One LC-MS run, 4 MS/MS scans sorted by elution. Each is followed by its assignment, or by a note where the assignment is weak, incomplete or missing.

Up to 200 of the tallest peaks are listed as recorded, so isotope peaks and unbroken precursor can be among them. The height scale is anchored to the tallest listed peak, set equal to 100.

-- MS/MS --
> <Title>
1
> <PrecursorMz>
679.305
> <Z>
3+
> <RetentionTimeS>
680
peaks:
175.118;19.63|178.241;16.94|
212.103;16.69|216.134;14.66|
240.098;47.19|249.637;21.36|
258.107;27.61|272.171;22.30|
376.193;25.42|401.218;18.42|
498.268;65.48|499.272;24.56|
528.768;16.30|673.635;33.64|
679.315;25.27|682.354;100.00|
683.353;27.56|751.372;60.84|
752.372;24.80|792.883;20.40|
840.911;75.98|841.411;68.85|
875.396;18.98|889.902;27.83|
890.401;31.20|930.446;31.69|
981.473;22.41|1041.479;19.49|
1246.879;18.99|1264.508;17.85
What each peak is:
mz,ion
175.118,y1 +R
401.218,y3 +PE
498.268,y4 +P
249.637,y4++
682.354,y6 +PS
889.902,y16++
258.107,b2 +EQ
751.372,y7-H3PO4
376.193,y7-H3PO4++
840.911,y16-H3PO4++
240.098,b2-H2O
673.635,p-NH3+++
216.134,internal-SK
499.272,y4 M+1
683.353,y6 M+1
752.372,y7-H3PO4 M+1
841.411,y16-H3PO4++ M+1
890.401,y16++ M+1
Putative peptide: EQPSKDTESGKS[Phospho]PSPPER [probable]
Elemental formula: C80H131N24O36P
Monoisotopic mass: 2034.8895 Da
Protein: Chromosome alignment-maintaining phosphoprotein 1 (Champ1, Q8K327)

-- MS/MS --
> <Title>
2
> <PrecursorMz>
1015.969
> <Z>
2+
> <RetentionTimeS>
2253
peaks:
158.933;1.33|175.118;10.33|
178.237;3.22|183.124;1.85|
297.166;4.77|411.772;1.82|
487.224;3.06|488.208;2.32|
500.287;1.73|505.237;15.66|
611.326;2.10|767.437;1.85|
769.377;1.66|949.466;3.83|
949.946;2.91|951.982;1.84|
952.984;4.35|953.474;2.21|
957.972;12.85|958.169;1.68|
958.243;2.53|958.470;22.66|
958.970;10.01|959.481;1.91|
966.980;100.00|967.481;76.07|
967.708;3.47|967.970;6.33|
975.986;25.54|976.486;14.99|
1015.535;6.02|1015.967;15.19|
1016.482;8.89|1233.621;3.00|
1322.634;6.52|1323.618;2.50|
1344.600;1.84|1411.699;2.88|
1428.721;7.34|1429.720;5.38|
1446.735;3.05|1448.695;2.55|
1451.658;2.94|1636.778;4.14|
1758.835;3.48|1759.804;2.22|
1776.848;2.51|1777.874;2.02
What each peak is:
mz,ion
175.118,y1 +R
505.237,y4 +QSD
1322.634,y11
1451.658,y12 +E
1636.778,y14 +GK
1411.699,b12
487.224,y4-H2O
488.208,y4-NH3
1776.848,y16-H3PO4
297.166,b3-H3PO4
611.326,b6-H3PO4
1428.721,b13-H3PO4
1758.835,b16-H3PO4
966.980,p-H3PO4++
1015.967,p++
967.481,p-H3PO4++ M+1
1429.720,b13-H3PO4 M+1
Putative peptide: RAS[Phospho]GKEALQNIYDQSDR [probable]
Elemental formula: C80H132N27O33P
Monoisotopic mass: 2029.9218 Da
Protein: Dihydropyrimidinase-related protein 2 (Dpysl2, A0AAQ4VMY7)

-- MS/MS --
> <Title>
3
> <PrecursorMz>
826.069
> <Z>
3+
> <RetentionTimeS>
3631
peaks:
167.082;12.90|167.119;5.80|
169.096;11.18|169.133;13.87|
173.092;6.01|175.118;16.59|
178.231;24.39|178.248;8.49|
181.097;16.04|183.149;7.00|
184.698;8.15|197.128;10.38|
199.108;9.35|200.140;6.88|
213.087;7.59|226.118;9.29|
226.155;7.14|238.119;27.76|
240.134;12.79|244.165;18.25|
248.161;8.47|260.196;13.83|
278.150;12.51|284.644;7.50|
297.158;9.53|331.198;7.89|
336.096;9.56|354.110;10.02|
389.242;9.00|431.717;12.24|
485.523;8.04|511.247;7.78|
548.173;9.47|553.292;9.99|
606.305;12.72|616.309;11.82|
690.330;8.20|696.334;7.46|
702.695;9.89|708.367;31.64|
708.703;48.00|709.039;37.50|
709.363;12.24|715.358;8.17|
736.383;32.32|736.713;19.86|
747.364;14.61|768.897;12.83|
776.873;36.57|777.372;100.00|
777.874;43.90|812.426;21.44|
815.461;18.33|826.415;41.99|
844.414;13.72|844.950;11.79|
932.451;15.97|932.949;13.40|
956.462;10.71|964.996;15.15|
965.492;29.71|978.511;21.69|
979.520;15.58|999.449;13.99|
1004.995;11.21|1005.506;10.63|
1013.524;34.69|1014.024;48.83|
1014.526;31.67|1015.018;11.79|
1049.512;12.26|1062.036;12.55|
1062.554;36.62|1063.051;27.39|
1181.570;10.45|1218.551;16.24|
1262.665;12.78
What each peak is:
mz,ion
260.196,y2 +LK
389.242,y3 +E
815.461,y7
978.511,y8 +Y
964.996,y17++
1013.524,y18++ +P
1062.036,y19++ +P
708.367,y19+++
173.092,b2 +AT
354.110,b3 +T[Phospho]
956.462,y17-NH3++
1004.995,y18-NH3++
336.096,b3-H2O
708.703,y19+++ M+1
709.039,y19+++ M+2
965.492,y17++ M+1
979.520,y8 M+1
1014.024,y18++ M+1
1014.526,y18++ M+2
1015.018,y18++ M+3
Putative peptide: ATT[Phospho]PPNQGRPDSPVYANLQELK [probable]
Elemental formula: C104H167N30O38P
Monoisotopic mass: 2475.1795 Da
Protein: Rho GTPase-activating protein 12 (Arhgap12, Q8C0D4)

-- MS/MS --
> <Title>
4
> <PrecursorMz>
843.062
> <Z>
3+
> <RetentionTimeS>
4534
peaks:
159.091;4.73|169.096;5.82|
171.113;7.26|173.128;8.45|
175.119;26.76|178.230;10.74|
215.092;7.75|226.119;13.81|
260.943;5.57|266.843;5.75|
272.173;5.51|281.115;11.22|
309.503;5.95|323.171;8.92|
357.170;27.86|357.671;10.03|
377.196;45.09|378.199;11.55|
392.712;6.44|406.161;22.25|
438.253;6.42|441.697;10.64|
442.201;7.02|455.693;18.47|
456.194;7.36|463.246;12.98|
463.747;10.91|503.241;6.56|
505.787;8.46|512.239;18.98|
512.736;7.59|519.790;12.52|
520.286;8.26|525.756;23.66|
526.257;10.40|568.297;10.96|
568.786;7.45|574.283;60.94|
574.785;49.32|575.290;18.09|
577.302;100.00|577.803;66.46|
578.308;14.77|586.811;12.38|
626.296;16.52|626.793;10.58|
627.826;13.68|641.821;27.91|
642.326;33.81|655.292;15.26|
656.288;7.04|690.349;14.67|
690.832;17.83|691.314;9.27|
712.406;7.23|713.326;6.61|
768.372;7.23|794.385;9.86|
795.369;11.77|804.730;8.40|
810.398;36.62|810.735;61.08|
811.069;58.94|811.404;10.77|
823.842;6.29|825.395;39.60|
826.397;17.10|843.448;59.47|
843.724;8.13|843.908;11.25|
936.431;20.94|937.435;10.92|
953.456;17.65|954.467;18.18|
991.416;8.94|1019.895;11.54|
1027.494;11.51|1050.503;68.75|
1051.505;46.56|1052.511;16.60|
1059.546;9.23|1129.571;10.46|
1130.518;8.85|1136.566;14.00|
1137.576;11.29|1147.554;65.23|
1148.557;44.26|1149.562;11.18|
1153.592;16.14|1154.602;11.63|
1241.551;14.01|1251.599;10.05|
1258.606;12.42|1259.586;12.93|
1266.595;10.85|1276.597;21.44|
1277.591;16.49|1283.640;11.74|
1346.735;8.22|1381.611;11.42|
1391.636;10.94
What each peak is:
mz,ion
175.119,y1 +R
377.196,y3 +AM
655.292,y5 +YD
768.372,y6 +L
825.395,y7 +G
953.456,y8 +Q
1050.503,y9 +P
525.756,y9++
1147.554,y10 +P
574.283,y10++
1276.597,y11 +E
1391.636,y12 +D
406.161,b6++
455.693,b7++ +V
512.239,b8++ +L
1136.566,b9 +L
568.786,b9++
1251.599,b10 +D
626.296,b10++
936.431,y8-NH3
1129.571,y10-H2O
1130.518,y10-NH3
1258.606,y11-H2O
1259.586,y11-NH3
713.326,b6-H3PO4
357.170,b6-H3PO4++
463.246,b8-H3PO4++
503.241,b8-H2O++
519.790,b9-H3PO4++
1153.592,b10-H3PO4
577.302,b10-H3PO4++
641.821,b11-H3PO4++
690.349,b12-H3PO4++
810.398,p-H3PO4+++
171.113,internal-GL
226.119,internal-PQ
323.171,internal-PPQ
357.671,b6-H3PO4++ M+1
378.199,y3 M+1
456.194,b7++ M+1
463.747,b8-H3PO4++ M+1
512.736,b8++ M+1
526.257,y9++ M+1
574.785,y10++ M+1
575.290,y10++ M+2
577.803,b10-H3PO4++ M+1
578.308,b10-H3PO4++ M+2
626.793,b10++ M+1
642.326,b11-H3PO4++ M+1
810.735,p-H3PO4+++ M+1
811.069,p-H3PO4+++ M+2
811.404,p-H3PO4+++ M+3
826.397,y7 M+1
937.435,y8-NH3 M+1
954.467,y8 M+1
1051.505,y9 M+1
1052.511,y9 M+2
1137.576,b9 M+1
1148.557,y10 M+1
1149.562,y10 M+2
1154.602,b10-H3PO4 M+1
1277.591,y11 M+1
Putative peptide: S[Phospho]RSERDVLLDEPPQGLYDAMR [favoured]; or SRS[Phospho]ERDVLLDEPPQGLYDAMR [outside chance]
Too few site-determining ions to place the modification firmly.
Protein: Solute carrier family 18 member 3 (Slc18a3, Q3TYJ1)

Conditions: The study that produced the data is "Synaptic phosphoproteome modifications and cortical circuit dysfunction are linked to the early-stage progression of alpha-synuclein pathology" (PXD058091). The sample comes from Mus musculus. Conditions of this sample: strain: C57; material: sensorimotor cortex homogenate; treatment: alpha-synuclein preformed fibrils; time: 3 months post-injection; extract: phosphopeptide enrichment (PolyMAC). The digesting enzyme was trypsin. Spectra were acquired by HCD fragmentation; the instrument was Orbitrap Fusion Lumos.